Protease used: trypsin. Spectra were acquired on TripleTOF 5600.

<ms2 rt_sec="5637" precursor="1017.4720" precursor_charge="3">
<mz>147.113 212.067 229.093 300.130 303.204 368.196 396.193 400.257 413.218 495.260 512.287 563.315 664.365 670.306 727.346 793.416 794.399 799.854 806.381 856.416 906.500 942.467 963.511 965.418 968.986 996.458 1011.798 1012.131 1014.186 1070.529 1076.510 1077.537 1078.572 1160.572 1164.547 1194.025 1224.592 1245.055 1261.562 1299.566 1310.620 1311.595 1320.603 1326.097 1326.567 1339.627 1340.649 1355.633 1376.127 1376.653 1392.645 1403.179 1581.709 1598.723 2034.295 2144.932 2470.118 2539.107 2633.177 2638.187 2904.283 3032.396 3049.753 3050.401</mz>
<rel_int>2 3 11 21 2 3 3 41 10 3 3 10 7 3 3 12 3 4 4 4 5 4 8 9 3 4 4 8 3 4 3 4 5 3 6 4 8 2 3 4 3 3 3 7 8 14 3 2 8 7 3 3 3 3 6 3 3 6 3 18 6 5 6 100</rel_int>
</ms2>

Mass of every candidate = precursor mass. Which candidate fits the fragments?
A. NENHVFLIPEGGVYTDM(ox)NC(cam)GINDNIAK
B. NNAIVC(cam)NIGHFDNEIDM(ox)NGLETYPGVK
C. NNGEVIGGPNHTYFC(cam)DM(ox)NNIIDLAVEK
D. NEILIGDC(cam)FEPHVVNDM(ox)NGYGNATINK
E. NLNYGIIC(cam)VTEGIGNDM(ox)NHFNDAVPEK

Best fit: B

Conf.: very high
Ions assigned: 147.113 y1 | 212.067 b2-NH3 | 229.093 b2 | 300.130 b3 | 303.204 y3 | 396.193 b4-NH3 | 400.257 y4 | 413.218 b4 | 495.260 b5-NH3 | 512.287 b5 | 563.315 y5 | 664.365 y6 | 670.306 y12^2 | 793.416 y7 | 799.854 b14^2 | 906.500 y8 | 963.511 y9 | 1011.798 precursor-NH3^3 | 1012.131 precursor-NH3^3 iso1 | 1076.510 b10-NH3 | 1077.537 y10 | 1194.025 b21^2 | 1224.592 y11 | 1261.562 y22-NH3^2 | 1310.620 y23-H2O^2 | 1326.097 b23^2 | 1339.627 y12 | 1355.633 b12 | 1376.127 y24^2 | 1598.723 b14 | 2144.932 b19 | 2470.118 b22-H2O | 2539.107 y22 | 2633.177 b23-H2O | 2638.187 y23 | 2904.283 b26 | 3050.401 precursor